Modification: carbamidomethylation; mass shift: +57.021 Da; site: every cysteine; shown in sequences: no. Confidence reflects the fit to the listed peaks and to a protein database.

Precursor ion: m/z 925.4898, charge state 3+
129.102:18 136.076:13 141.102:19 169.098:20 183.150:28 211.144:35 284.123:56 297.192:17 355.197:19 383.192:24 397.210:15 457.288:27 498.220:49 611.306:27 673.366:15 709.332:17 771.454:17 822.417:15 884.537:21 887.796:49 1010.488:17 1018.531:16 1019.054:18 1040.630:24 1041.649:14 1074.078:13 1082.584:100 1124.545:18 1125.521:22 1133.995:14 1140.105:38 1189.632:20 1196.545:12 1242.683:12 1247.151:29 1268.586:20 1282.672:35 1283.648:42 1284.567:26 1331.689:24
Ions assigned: no assignments
Candidates: no reliable match

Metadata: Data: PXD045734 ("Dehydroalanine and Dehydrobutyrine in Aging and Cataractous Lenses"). The sample was prepared from Homo sapiens. Sample details: material: lens fiber cells; extract: urea-insoluble fraction. Digestion: trypsin. Acquired on Q Exactive with HCD.